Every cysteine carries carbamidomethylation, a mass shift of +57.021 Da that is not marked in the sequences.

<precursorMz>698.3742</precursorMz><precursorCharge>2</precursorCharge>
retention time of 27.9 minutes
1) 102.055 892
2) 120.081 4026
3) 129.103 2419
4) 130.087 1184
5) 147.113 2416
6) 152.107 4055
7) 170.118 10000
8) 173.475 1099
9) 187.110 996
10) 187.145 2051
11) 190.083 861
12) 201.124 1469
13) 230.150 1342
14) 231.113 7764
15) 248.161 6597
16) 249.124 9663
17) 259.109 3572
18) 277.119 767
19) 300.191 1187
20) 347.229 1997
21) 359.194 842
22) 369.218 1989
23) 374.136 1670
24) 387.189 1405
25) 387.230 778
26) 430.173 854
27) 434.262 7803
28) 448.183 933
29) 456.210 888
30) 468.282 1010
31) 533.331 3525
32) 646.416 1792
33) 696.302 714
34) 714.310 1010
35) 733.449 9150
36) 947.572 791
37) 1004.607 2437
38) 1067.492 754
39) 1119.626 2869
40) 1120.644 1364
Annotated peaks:
147.11 → y1 +K
248.16 → y2 +T
347.23 → y3 +V
434.26 → y4 +S
533.33 → y5 +V
646.42 → y6 +L
733.45 → y7 +S
947.57 → y8 +K(+86.04)
1004.61 → y9 +G
1119.63 → y10 +D
277.12 → b2 +EF
129.10 → y1-H2O
130.09 → y1-NH3
230.15 → y2-H2O
259.11 → b2-H2O
374.14 → b3-H2O
102.06 → a1
249.12 → a2
187.11 → int. VS
201.12 → int. SL
300.19 → int. SLV
359.19 → int. GK(+86.04)S
387.19 → int. DGK(+86.04)
120.08 → F immonium
Best candidate: EFDGK(+86.04)SLVSVTK
Probability: 0.90
Elemental formula: C62H102N14O22
Theoretical neutral mass: 1394.7293 Da
Cleavages seen: 10 of 11
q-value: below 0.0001
Protein's organism: Mus musculus
Observed mass: 1394.734 Da
Residues whose order the peaks leave open: E1-F2

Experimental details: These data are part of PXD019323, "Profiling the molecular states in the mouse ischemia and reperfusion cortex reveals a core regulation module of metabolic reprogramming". The sample is from Mus musculus. Proteins were cut into peptides with trypsin. For these measurements the instrument was Q Exactive Plus and fragmentation was done by HCD.